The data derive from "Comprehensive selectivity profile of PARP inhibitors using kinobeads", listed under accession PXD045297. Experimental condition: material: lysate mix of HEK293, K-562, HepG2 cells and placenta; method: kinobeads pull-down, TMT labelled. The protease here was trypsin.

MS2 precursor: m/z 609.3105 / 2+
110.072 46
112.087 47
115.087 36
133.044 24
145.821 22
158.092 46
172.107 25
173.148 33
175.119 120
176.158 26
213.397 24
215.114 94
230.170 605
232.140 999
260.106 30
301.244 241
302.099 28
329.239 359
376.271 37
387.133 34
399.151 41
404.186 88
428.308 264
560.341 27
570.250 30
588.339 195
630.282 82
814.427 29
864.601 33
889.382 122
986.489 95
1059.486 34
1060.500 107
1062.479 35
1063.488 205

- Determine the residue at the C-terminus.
  Arginine, symbol R.

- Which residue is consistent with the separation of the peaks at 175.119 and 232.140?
  A gap of 57.021 fits glycine (G), residue mass 57.021.

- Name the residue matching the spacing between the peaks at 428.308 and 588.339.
  Spacing 160.031 -> cysteine (C) with carbamidomethylation, residue mass 160.031.

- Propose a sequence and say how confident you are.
    [TMT6plex]-VVC[Carbamidomethyl]PEGDGR (prob. 0.99)

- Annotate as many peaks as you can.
  immonium R-NH3 112.09 | immonium C(cam) 133.04 | y1-NH3 158.09 | y1 175.12 | y2-NH3 215.11 | intact tag 230.17 | y2 232.14 | int. VC[Carbamidomethyl] 260.11 | a1 301.24 | int. EGD 302.10 | b1 329.24 | int. C[Carbamidomethyl]PE 387.13 | int. PEGD 399.15 | y4 404.19 | b2 428.31 | a3 560.34 | b3 588.34 | y6 630.28 | b5 814.43 | y8 889.38 | b7 986.49